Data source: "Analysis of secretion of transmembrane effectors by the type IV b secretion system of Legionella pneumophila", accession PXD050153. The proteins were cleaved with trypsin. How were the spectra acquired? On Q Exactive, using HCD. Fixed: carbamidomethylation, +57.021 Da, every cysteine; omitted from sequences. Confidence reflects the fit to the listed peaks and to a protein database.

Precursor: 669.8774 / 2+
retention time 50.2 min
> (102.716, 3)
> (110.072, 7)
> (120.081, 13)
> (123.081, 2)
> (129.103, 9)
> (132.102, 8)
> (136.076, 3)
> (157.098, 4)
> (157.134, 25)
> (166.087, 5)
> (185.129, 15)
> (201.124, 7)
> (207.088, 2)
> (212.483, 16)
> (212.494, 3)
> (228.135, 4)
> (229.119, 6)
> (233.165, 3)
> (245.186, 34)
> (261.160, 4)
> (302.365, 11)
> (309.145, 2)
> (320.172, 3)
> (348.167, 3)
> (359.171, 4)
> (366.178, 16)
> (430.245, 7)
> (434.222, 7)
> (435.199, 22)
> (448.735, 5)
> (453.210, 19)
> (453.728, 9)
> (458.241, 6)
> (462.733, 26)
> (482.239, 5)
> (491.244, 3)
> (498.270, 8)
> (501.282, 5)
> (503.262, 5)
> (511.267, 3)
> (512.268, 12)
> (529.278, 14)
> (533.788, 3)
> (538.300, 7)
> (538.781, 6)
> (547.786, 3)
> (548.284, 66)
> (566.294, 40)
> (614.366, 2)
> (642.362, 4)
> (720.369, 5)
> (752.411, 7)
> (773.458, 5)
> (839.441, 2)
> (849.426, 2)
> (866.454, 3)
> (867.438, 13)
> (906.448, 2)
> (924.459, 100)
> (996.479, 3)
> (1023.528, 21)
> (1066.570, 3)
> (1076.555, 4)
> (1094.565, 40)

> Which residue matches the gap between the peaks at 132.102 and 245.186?
Peak-to-peak difference 113.084; matches leucine or isoleucine (L/I), residue mass 113.084.

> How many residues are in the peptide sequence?
Its length is 13 residues.

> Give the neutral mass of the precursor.
Applying (m/z − 1.00728) × 2 yields 1337.740 Da.

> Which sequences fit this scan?
DLHSIPGFGVAIL, almost certain

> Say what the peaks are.
* 110.072 = immonium H
* 120.081 = immonium F
* 129.103 = int(GV-CO)
* 132.102 = y1
* 157.098 = int(GV)
* 157.134 = int(AI-CO)
* 185.129 = int(AI)
* 201.124 = a2
* 228.135 = int(GVA)
* 229.119 = b2
* 245.186 = y2
* 348.167 = b3-H2O
* 359.171 = int(PGFG)
* 366.178 = b3
* 434.222 = b8++
* 435.199 = b4-H2O
* 453.210 = b4
* 453.728 = b9-H2O++
* 458.241 = int(PGFGV)
* 462.733 = b9++
* 503.262 = b10-H2O++
* 512.268 = b10++
* 529.278 = int(PGFGVA)
* 538.300 = a5
* 538.781 = b11-H2O++
* 547.786 = b11++
* 548.284 = b5-H2O
* 566.294 = b5
* 720.369 = b7
* 773.458 = y8
* 839.441 = a8
* 849.426 = b8-H2O
* 867.438 = b8
* 906.448 = b9-H2O
* 924.459 = b9
* 1023.528 = b10
* 1066.570 = a11
* 1076.555 = b11-H2O
* 1094.565 = b11

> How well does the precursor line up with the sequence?
Since the calculated m/z is 669.8744, the error works out to +4.4 ppm.